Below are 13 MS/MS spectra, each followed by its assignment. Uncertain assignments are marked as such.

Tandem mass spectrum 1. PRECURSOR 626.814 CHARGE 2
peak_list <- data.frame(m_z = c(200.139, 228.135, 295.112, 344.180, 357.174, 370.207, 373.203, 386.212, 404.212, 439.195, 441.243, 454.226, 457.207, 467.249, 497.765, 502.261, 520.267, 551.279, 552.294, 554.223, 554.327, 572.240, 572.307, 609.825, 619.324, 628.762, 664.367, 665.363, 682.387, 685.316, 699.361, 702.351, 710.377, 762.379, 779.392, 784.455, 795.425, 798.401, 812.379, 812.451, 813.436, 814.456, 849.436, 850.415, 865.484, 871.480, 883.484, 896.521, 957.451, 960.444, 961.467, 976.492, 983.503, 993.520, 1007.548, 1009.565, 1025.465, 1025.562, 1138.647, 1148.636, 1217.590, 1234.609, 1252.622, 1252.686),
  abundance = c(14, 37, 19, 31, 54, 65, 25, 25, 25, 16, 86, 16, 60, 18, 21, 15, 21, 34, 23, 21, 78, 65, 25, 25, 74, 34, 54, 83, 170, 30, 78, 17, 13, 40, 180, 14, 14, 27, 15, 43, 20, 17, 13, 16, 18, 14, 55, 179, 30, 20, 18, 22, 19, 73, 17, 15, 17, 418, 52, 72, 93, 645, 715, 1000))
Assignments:
| m/z | ion |
|---|---|
| 404.212 | y3 +EQK |
| 551.279 | y4 +F |
| 664.367 | y5 +L |
| 779.392 | y6 +D |
| 993.520 | y7 +K[hydroxyisobutyryl] |
| 702.351 | b5 |
| 762.379 | y6-NH3 |
| 976.492 | y7-NH3 |
| 457.207 | b3-NH3 |
| 572.240 | b4-NH3 |
| 685.316 | b5-NH3 |
| 960.444 | b7-H2O |
| 1252.622 | precursor |
Best hit: QMK[hydroxyisobutyryl]DLFEQK, 40%

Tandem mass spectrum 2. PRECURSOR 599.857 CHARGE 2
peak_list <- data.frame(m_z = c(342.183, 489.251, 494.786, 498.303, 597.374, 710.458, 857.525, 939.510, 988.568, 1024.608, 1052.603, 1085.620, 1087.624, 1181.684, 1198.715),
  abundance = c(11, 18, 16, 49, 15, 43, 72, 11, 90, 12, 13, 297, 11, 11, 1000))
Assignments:
| m/z | ion |
|---|---|
| 498.303 | y3 +HK[hydroxyisobutyryl]K |
| 597.374 | y4 +V |
| 710.458 | y5 +I |
| 857.525 | y6 +F |
| 988.568 | y7 +M |
| 494.786 | y7++ |
| 1085.620 | y8 +P |
| 342.183 | b3 +IPM |
| 489.251 | b4 +F |
| 1052.603 | b8 |
| 1024.608 | a8 |
Best hit: IPMFIVHK[hydroxyisobutyryl]K, 85%
Formula: C58H95N13O12S; Calculated monoisotopic mass: 1197.6944 Da; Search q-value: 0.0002; Order not fixed by the main ion series: H7-K8

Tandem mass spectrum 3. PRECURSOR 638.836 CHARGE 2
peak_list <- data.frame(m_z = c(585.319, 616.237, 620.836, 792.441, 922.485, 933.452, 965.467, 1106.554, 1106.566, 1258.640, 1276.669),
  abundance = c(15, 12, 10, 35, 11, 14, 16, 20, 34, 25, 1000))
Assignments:
| m/z | ion |
|---|---|
| 792.441 | y5 |
| 1106.566 | y8 +GQE |
| 1276.669 | precursor |
Best hit: GIGQEHFFK[hydroxyisobutyryl]K, 30%; or GIGQEHFFKK[hydroxyisobutyryl], 10%

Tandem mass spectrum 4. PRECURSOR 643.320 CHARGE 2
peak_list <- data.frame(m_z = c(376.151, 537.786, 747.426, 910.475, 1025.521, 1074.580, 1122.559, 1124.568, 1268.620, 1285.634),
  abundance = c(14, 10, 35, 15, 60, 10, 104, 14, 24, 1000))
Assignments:
| m/z | ion |
|---|---|
| 747.426 | y6 |
| 910.475 | y7 +Y |
| 1025.521 | y8 +D |
| 1122.559 | y9 +P |
| 376.151 | b3 +YPD |
| 1285.634 | precursor |
Best hit: YPDYESK[hydroxyisobutyryl]GIK, 35%

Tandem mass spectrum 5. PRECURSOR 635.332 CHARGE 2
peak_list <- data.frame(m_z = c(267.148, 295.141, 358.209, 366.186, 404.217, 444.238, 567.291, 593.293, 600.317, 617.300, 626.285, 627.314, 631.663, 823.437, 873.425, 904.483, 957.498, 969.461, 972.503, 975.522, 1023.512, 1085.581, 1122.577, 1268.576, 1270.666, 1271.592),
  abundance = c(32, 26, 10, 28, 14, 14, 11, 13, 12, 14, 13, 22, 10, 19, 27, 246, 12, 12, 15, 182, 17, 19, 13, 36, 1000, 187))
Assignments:
| m/z | ion |
|---|---|
| 593.293 | y5 |
| 404.217 | y6++ +K[hydroxyisobutyryl] |
| 904.483 | y7 +P |
| 975.522 | y8 +A |
| 1122.577 | y9 +F |
| 295.141 | b2 +FF |
| 366.186 | b3 +A |
| 444.238 | y4-H2O |
| 957.498 | y8-H2O |
| 267.148 | a2 |
Best hit: FFAPK[hydroxyisobutyryl]MVSEK, 85%
Formula: C60H92N12O16S; Calculated monoisotopic mass: 1268.6475 Da; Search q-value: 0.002; Order not fixed by the main ion series: M6-K10

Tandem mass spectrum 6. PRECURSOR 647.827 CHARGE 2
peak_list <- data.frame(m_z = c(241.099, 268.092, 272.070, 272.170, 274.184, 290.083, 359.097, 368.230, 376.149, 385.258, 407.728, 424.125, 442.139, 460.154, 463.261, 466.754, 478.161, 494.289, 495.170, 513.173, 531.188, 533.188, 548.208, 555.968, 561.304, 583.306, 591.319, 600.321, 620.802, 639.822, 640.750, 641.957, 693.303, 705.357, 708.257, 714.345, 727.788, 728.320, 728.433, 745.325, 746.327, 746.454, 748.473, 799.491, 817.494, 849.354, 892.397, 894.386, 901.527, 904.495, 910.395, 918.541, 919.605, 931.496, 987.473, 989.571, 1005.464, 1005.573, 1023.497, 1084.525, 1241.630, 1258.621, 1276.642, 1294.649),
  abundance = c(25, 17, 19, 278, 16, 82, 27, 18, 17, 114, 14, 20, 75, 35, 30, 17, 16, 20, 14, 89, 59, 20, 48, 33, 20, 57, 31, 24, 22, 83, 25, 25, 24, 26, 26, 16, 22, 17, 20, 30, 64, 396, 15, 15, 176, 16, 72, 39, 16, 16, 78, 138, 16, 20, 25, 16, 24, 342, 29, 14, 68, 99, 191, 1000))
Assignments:
| m/z | ion |
|---|---|
| 272.170 | y2 +PR |
| 385.258 | y3 +I |
| 746.454 | y5 +K[hydroxyisobutyryl]F |
| 817.494 | y6 +A |
| 918.541 | y7 +T |
| 1005.573 | y8 +S |
| 583.306 | y9++ +C[Carbamidomethyl] |
| 290.083 | b2 +EC[Carbamidomethyl] |
| 478.161 | b4 +ST |
| 910.395 | b7 +AK[hydroxyisobutyryl]F |
| 1023.497 | b8 +I |
| 368.230 | y3-NH3 |
| 901.527 | y7-NH3 |
| 494.289 | y8-H2O++ |
| 272.070 | b2-H2O |
| 359.097 | b3-H2O |
| 460.154 | b4-H2O |
| 531.188 | b5-H2O |
| 745.325 | b6-H2O |
| 892.397 | b7-H2O |
| 1005.464 | b8-H2O |
| 1294.649 | precursor |
Best hit: EC[Carbamidomethyl]STAK[hydroxyisobutyryl]FIPR, 90%
Formula: C56H91N15O18S; Calculated monoisotopic mass: 1293.6387 Da; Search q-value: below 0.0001; Order not fixed by the main ion series: K6-F7, P9-R10

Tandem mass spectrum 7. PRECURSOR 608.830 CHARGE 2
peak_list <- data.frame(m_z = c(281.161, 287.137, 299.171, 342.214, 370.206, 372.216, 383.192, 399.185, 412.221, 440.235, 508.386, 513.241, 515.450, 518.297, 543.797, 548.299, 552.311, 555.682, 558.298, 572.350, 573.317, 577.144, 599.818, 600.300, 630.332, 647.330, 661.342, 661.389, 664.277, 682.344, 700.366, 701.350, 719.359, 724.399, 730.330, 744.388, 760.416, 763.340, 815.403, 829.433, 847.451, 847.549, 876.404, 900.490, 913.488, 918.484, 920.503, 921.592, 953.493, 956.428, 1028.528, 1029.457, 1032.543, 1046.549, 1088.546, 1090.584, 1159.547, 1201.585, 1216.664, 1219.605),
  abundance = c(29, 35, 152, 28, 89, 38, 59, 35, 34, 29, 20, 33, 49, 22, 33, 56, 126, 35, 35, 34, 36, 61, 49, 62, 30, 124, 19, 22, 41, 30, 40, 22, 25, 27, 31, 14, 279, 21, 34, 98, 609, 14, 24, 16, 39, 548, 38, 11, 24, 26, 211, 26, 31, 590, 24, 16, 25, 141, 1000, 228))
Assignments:
| m/z | ion |
|---|---|
| 518.297 | y3 +K[hydroxyisobutyryl]ER |
| 647.330 | y4 +E |
| 760.416 | y5 +I |
| 847.451 | y6 +S |
| 918.484 | y7 +A |
| 1046.549 | y8 +Q |
| 573.317 | y9++ +V |
| 299.171 | b3 +AVQ |
| 370.206 | b4 +A |
| 913.488 | b8 |
| 287.137 | y2-NH3 |
| 829.433 | y6-H2O |
| 900.490 | y7-H2O |
| 1028.528 | y8-H2O |
| 281.161 | b3-H2O |
| 552.311 | b6-H2O |
| 682.344 | b7-NH3 |
| 342.214 | a4 |
| 599.818 | precursor-H2O++ |
Best hit: AVQASIEK[hydroxyisobutyryl]ER, 90%
Formula: C51H89N15O19; Calculated monoisotopic mass: 1215.6459 Da; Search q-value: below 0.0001; Order not fixed by the main ion series: E9-R10

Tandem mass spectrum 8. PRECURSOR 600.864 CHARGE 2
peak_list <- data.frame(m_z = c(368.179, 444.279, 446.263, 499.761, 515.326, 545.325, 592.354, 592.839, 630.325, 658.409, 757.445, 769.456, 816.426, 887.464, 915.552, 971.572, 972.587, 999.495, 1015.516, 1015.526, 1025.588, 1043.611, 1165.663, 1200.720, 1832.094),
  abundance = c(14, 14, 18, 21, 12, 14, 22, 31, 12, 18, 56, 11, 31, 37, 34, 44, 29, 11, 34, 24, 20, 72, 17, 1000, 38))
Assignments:
| m/z | ion |
|---|---|
| 515.326 | y5 |
| 757.445 | y7 +EL |
| 971.572 | y8 +K[hydroxyisobutyryl] |
| 444.279 | b3 +TKK[hydroxyisobutyryl] |
| 592.354 | precursor-NH3++ |
| 1200.720 | precursor |
Best hit: TKK[hydroxyisobutyryl]ELPSALK, 40%

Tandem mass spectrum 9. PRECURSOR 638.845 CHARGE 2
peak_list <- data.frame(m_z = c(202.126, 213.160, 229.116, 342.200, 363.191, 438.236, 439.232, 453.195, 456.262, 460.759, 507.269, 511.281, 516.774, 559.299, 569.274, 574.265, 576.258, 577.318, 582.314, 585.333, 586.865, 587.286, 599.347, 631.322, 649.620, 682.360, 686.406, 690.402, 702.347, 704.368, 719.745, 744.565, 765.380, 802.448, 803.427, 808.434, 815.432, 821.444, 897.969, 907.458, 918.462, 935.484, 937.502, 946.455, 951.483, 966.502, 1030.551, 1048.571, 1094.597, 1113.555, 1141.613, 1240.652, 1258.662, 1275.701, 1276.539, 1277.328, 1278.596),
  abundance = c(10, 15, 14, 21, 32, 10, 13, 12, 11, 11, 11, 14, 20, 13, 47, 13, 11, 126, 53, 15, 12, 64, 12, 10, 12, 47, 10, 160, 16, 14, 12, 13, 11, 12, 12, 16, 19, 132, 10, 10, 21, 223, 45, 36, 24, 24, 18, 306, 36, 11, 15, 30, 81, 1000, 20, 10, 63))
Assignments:
| m/z | ion |
|---|---|
| 363.191 | y3 +ESK |
| 577.318 | y4 +K[hydroxyisobutyryl] |
| 690.402 | y5 +L |
| 821.444 | y6 +M |
| 935.484 | y7 +N |
| 1048.571 | y8 +L |
| 229.116 | b2 +EV |
| 342.200 | b3 +L |
| 587.286 | b5 +NM |
| 803.427 | y6-H2O |
| 918.462 | y7-NH3 |
| 1030.551 | y8-H2O |
| 438.236 | b4-H2O |
| 569.274 | b5-H2O |
| 682.360 | b6-H2O |
| 1113.555 | b9-NH3 |
| 213.160 | int(VL) |
Best hit: EVLNMLK[hydroxyisobutyryl]ESK, 90%
Formula: C55H97N13O19S; Calculated monoisotopic mass: 1275.6744 Da; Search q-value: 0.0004; Order not fixed by the main ion series: E1-V2, E8-K10

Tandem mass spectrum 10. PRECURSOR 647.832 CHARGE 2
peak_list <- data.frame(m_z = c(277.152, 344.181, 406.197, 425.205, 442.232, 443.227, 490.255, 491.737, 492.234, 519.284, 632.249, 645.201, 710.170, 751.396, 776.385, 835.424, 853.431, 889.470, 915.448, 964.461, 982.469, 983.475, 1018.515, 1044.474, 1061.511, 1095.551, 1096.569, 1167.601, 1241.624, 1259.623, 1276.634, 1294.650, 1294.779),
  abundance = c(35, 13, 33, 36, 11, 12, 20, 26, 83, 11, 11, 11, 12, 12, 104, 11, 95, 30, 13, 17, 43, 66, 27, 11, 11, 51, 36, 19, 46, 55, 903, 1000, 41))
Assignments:
| m/z | ion |
|---|---|
| 492.234 | y4 |
| 853.431 | y6 +K[hydroxyisobutyryl]F |
| 982.469 | y7 +E |
| 491.737 | y7++ |
| 1095.551 | y8 +L |
| 442.232 | b4 |
| 1061.511 | b8 |
| 835.424 | y6-H2O |
| 964.461 | y7-H2O |
| 425.205 | b4-NH3 |
| 915.448 | b7-NH3 |
| 1044.474 | b8-NH3 |
| 1294.650 | precursor |
Best hit: QALEK[hydroxyisobutyryl]FEESK, 35%

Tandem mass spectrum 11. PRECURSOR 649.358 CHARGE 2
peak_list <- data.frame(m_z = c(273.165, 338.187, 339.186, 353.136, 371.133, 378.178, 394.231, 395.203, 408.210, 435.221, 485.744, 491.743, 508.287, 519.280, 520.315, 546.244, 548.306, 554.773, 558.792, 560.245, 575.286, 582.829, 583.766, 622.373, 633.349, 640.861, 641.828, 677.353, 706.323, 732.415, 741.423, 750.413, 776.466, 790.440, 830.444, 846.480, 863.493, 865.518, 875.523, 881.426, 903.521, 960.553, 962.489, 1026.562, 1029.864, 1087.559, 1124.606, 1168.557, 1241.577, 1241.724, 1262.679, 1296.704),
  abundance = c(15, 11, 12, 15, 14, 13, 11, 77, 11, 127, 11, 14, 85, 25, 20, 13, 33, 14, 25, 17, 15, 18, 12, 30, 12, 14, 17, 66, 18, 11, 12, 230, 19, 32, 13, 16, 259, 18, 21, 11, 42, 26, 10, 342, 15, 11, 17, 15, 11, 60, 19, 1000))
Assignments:
| m/z | ion |
|---|---|
| 338.187 | y2 +YR |
| 395.203 | y3 +G |
| 508.287 | y4 +L |
| 750.413 | y6 +EL |
| 863.493 | y7 +L |
| 1026.562 | y8 +Y |
| 435.221 | b3 +GK[hydroxyisobutyryl]Y |
| 548.306 | b4 +L |
| 677.353 | b5 +E |
| 790.440 | b6 +L |
| 903.521 | b7 +L |
| 960.553 | b8 +G |
| 378.178 | y3-NH3 |
| 732.415 | y6-H2O |
| 846.480 | y7-NH3 |
| 520.315 | a4 |
| 875.523 | a7 |
| 519.280 | int(YLEL) |
Best hit: GK[hydroxyisobutyryl]YLELLGYR, 85%
Formula: C61H96N14O17; Calculated monoisotopic mass: 1296.7078 Da; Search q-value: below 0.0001; Order not fixed by the main ion series: G1-K2, Y9-R10

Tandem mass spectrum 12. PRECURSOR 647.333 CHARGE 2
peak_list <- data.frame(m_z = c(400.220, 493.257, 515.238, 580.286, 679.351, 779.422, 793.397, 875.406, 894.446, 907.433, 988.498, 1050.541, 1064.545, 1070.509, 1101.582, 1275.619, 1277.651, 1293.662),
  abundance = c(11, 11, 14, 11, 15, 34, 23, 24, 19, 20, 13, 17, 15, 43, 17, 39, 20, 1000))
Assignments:
| m/z | ion |
|---|---|
| 779.422 | y5 |
| 894.446 | y6 +D |
| 1050.541 | y8 +GV |
| 400.220 | b4 |
| 1293.662 | precursor |
Best hit: KDGVDFGK[hydroxyisobutyryl]WR, 40%

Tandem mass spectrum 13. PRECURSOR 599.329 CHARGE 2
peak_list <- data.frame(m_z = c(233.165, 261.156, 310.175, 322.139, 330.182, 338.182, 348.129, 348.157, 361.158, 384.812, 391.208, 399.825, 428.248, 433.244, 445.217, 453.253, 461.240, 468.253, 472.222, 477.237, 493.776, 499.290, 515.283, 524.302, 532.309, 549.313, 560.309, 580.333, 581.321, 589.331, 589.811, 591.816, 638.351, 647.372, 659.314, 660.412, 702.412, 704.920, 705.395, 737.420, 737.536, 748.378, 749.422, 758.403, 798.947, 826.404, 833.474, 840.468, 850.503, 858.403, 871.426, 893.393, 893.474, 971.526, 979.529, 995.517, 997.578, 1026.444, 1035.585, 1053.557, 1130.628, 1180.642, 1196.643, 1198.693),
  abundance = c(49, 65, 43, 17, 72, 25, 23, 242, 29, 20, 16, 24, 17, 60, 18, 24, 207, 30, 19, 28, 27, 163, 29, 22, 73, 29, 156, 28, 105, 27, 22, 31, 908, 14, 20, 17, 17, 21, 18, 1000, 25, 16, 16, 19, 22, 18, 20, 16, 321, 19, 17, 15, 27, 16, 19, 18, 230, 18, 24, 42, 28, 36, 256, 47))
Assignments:
| m/z | ion |
|---|---|
| 310.175 | y2 +YK |
| 638.351 | y5 +GGK[hydroxyisobutyryl] |
| 737.420 | y6 +V |
| 850.503 | y7 +I |
| 997.578 | y8 +F |
| 499.290 | y8++ |
| 348.157 | b3 +AEF |
| 461.240 | b4 +I |
| 560.309 | b5 +V |
| 833.474 | y7-NH3 |
| 433.244 | a4 |
| 532.309 | a5 |
| 428.248 | int(VGGK[hydroxyisobutyryl]) |
Best hit: AEFIVGGK[hydroxyisobutyryl]YK, 90%
Formula: C57H88N12O16; Calculated monoisotopic mass: 1196.6441 Da; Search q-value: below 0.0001; Order not fixed by the main ion series: A1-E2, G6-K8, Y9-K10

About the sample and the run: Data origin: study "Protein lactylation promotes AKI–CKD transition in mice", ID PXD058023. The sample material stems from Mus musculus. Peptides were generated by digestion with trypsin. These spectra were measured on timsTOF Pro. Note that fragments of known charge are reported as if singly charged.